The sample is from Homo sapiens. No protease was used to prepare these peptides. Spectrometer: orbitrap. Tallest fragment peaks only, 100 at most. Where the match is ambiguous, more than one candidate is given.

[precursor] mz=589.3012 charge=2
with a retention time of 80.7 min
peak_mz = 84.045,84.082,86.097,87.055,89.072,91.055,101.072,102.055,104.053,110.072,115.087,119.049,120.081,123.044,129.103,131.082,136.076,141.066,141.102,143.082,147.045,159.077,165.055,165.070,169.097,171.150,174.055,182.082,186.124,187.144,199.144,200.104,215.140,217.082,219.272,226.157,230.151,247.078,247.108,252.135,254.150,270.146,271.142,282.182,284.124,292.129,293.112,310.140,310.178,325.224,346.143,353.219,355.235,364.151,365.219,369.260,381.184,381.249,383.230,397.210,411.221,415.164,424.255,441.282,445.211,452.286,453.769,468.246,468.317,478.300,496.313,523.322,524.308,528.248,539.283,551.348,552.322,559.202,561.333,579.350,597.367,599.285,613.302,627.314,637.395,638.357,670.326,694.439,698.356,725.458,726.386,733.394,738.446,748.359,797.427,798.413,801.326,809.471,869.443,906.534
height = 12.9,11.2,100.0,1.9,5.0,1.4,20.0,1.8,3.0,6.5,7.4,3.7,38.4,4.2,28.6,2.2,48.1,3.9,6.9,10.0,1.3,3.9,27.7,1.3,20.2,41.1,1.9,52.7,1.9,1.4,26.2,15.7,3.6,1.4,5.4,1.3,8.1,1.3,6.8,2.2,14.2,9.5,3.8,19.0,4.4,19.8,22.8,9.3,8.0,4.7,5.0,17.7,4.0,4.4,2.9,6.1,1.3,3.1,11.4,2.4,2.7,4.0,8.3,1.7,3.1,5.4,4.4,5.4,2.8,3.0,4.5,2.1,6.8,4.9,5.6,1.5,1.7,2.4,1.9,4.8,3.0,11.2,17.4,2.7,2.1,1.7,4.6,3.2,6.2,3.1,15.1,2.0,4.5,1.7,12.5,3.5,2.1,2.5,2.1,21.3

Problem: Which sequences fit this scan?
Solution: {"VVMDPALAAQY": "99%"}

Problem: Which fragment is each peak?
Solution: 182.082 -> y1, 310.140 -> y2, 733.394 -> y7, 199.144 -> b2, 445.211 -> b4, 613.302 -> b6, 726.386 -> b7, 797.427 -> b8, 292.129 -> y2-H2O, 293.112 -> y2-NH3, 364.151 -> y3-NH3, 171.150 -> a2, 271.142 -> internal-AAQ, 282.182 -> internal-PAL, 284.124 -> internal-DPA, 346.143 -> internal-VMD, 353.219 -> internal-PALA, 397.210 -> internal-DPAL, 415.164 -> internal-MDPA, 424.255 -> internal-PALAA, 84.045 -> imm. Q-NH3, 86.097 -> imm. L/I, 101.072 -> imm. Q, 104.053 -> imm. M, 136.076 -> imm. Y

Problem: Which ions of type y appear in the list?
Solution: y1, y2 and y7.

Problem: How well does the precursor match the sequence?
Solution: Theoretical m/z 589.2997; mass error +2.5 ppm.

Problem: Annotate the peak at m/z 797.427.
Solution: m/z 797.427 is b8: the first 8 residues (VVMDPALA), charge 1+.